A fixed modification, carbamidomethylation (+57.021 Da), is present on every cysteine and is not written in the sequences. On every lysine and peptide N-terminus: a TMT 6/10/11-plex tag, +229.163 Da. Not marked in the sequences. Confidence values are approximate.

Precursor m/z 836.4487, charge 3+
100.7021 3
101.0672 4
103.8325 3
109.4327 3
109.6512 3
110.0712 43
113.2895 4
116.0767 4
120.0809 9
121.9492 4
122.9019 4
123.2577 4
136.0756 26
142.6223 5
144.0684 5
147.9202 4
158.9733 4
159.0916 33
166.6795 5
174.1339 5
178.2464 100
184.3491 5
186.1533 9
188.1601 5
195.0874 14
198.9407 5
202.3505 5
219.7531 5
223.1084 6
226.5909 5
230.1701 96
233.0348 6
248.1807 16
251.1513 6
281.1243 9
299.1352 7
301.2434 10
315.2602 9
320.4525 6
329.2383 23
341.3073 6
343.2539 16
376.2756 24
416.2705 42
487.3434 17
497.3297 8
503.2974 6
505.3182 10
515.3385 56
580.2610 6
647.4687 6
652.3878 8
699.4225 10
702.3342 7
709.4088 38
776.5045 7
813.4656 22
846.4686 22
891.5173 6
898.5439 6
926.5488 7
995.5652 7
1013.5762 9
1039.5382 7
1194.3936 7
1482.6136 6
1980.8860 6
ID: VSVPSNLSYGEWLHGFEK (high, 99%)
Mods: only the fixed ones
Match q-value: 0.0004
Source protein: Kinectin (KTN1, Q86UP2)
Location: 1083-1100
Organism: Homo sapiens
Precursor neutral mass: 2506.324 Da
Order taken from the database: P4-S5, Y9-L13
Peak assignments: Imm-H (110.0712) | Imm-F (120.0809) | Imm-Y (136.0756) | Imm-W (159.0916) | internal-HG (195.0874) | cleaved tag (230.1701) | internal-LH (251.1513) | internal-PSN-H2O (281.1243) | internal-PSN (299.1352) | a(1) (301.2434) | b(1) (329.2383) | y(1) (376.2756) | b(2) (416.2705) | a(3) (487.3434) | b(3)-H2O (497.3297) | y(2) (505.3182) | b(3) (515.3385) | y(3) (652.3878) | b(5) (699.4225) | y(4) (709.4088) | b(6) (813.4656) | y(5) (846.4686) | b(7) (926.5488) | b(8)-H2O (995.5652) | b(8) (1013.5762)

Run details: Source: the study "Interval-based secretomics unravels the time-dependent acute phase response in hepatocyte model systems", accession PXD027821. The material is from Homo sapiens. Experimental condition: material: secretome (cell culture supernatant). Protein cleavage by trypsin. Instrument = Q Exactive.